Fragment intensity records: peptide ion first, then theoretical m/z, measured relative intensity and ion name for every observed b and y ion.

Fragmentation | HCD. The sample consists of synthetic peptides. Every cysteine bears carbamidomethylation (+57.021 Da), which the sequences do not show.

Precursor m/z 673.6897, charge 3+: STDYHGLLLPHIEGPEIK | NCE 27
-----
147.113  60 [y1]
189.087  20 [b2]
260.197  130 [y2]
304.114  40 [b3]
461.753  20 [y8(2+)]
510.280  170 [y9(2+)]
543.314  40 [y5]
566.822  20 [y10(2+)]
604.236  40 [b5]
617.814  80 [b11(2+)]
623.364  10 [y11(2+)]
661.258  10 [b6]
672.356  70 [y6]
674.356  1000 [b12(2+)]
708.417  80 [y13(2+)]
738.878  20 [b13(2+)]
767.388  20 [b14(2+)]
774.342  20 [b7]
776.946  70 [y14(2+)]
785.440  60 [y7]
858.478  10 [y15(2+)]
880.436  100 [b16(2+)]
887.426  50 [b8]
915.991  20 [y16(2+)]
922.499  20 [y8]
936.978  20 [b17(2+)]
1000.510  60 [b9]
1019.552  50 [y9]
-----

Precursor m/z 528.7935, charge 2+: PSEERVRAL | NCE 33
-----
132.102  65 [y1]
185.092  207 [b2]
203.139  43 [y2]
307.708  402 [y5(2+)]
314.135  54 [b3]
359.240  98 [y3]
372.230  1000 [y6(2+)]
427.728  500 [b7(2+)]
443.177  65 [b4]
458.309  152 [y4]
463.246  293 [b8(2+)]
480.267  250 [y8(2+)]
599.278  76 [b5]
614.410  65 [y5]
698.347  43 [b6]
959.527  54 [y8]
-----

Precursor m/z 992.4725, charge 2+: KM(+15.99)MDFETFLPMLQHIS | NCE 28
-----
110.071  360 [immonium H]
219.134  20 [y2]
276.138  130 [b2]
356.193  570 [y3]
407.178  60 [b3]
484.251  160 [y4]
522.205  200 [b4]
597.336  130 [y5]
628.788  30 [b10(2+)]
669.273  80 [b5]
694.308  30 [b11(2+)]
728.376  30 [y6]
750.850  30 [b12(2+)]
798.316  120 [b6]
814.880  40 [b13(2+)]
825.429  1000 [y7]
883.409  950 [b14(2+)]
899.364  70 [b7]
928.425  40 [y15(2+)]
938.513  240 [y8]
939.951  730 [b15(2+)]
1046.432  140 [b8]
1085.581  100 [y9]
1159.516  500 [b9]
1186.629  140 [y10]
1315.672  50 [y11]
1387.609  20 [b11]
1462.740  30 [y12]
1500.694  20 [b12]
-----

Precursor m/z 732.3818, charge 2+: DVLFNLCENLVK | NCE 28
-----
147.113  180 [y1]
215.103  790 [b2]
246.181  110 [y2]
328.187  630 [b3]
359.265  40 [y3]
438.236  10 [y7(2+)]
473.308  90 [y4]
475.255  100 [b4]
495.258  50 [y8(2+)]
568.792  110 [y9(2+)]
589.298  50 [b5]
602.351  120 [y5]
625.334  190 [y10(2+)]
702.382  100 [b6]
762.381  580 [y6]
862.413  10 [b7]
875.466  390 [y7]
989.508  1000 [y8]
1136.577  770 [y9]
1218.582  30 [b10]
1249.661  230 [y10]
-----

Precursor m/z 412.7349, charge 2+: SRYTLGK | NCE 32
-----
147.113  860 [y1]
204.134  1000 [y2]
244.140  200 [b2]
254.629  50 [b4(2+)]
317.218  110 [y3]
369.219  20 [y6(2+)]
407.204  120 [b3]
418.266  50 [y4]
508.251  830 [b4]
581.329  130 [y5]
621.336  580 [b5]
678.357  970 [b6]
-----

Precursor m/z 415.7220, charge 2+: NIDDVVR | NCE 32
-----
175.119  220 [y1]
228.134  50 [b2]
274.187  140 [y2]
373.256  300 [y3]
488.283  300 [y4]
603.310  1000 [y5]
716.394  50 [y6]
-----

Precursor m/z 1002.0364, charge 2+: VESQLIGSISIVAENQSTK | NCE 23
-----
335.193  53 [y3]
444.209  105 [b4]
463.251  53 [y4]
557.293  368 [b5]
577.294  158 [y5]
670.377  553 [b6]
706.337  158 [y6]
727.398  105 [b7]
777.374  447 [y7]
814.430  79 [b8]
876.442  474 [y8]
887.981  132 [y17(2+)]
927.515  184 [b9]
989.526  184 [y9]
1014.547  79 [b10]
1076.558  710 [y10]
1127.631  53 [b11]
1189.642  184 [y11]
1226.699  105 [b12]
1276.674  132 [y12]
1333.696  1000 [y13]
1446.780  263 [y14]
1559.864  53 [y15]
-----

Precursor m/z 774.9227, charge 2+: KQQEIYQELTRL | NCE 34
-----
257.161  530 [b2]
288.203  177 [y2]
385.219  235 [b3]
389.251  334 [y3]
502.335  412 [y4]
514.262  157 [b4]
518.295  39 [y8(2+)]
627.346  157 [b5]
631.377  334 [y5]
709.375  59 [b11(2+)]
710.875  39 [y11(2+)]
759.436  471 [y6]
790.409  59 [b6]
922.499  1000 [y7]
1035.583  510 [y8]
1047.510  39 [b8]
1164.626  451 [y9]
1292.684  490 [y10]
1420.743  39 [y11]
-----

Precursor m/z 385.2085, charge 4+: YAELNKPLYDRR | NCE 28
-----
166.114  180 [y2(2+)]
175.119  100 [y1]
235.108  110 [b2]
273.821  80 [y6(3+)]
305.159  40 [y4(2+)]
331.220  160 [y2]
354.533  70 [y8(3+)]
361.701  80 [y5(2+)]
364.150  50 [b3]
392.228  220 [y9(3+)]
410.227  1000 [y6(2+)]
435.242  200 [y10(3+)]
446.247  10 [y3]
455.238  20 [b11(3+)]
458.921  750 [y11(3+)]
474.275  250 [y7(2+)]
531.296  580 [y8(2+)]
587.838  780 [y9(2+)]
609.310  20 [y4]
652.359  160 [y10(2+)]
819.447  30 [y6]
-----

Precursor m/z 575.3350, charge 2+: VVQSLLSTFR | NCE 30
-----
175.119  40 [y1]
199.144  20 [b2]
322.187  20 [y2]
327.203  70 [b3]
414.235  30 [b4]
423.235  70 [y3]
510.267  340 [y4]
527.319  20 [b5]
623.351  460 [y5]
736.435  260 [y6]
823.467  1000 [y7]
-----

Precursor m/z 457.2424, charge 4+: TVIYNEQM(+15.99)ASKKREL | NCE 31
-----
132.102  420 [y1]
201.123  750 [b2]
314.207  290 [b3]
337.221  20 [y5(2+)]
380.737  60 [y6(2+)]
416.256  140 [y7(2+)]
417.246  120 [y3]
477.271  50 [b4]
489.774  440 [y8(2+)]
504.921  100 [y12(3+)]
542.615  80 [y13(3+)]
553.803  230 [y9(2+)]
591.314  60 [b5]
618.324  260 [y10(2+)]
673.436  50 [y5]
675.346  1000 [y11(2+)]
756.877  660 [y12(2+)]
760.468  100 [y6]
783.409  140 [b13(2+)]
813.419  20 [y13(2+)]
831.505  90 [y7]
-----

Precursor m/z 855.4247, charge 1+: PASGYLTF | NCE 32
-----
166.086  40 [y1]
169.097  300 [b2]
256.129  420 [b3]
267.134  170 [y2]
313.151  420 [b4]
380.218  40 [y3]
476.214  1000 [b5]
543.281  70 [y4]
589.298  340 [b6]
687.335  20 [y6]
690.346  140 [b7]
-----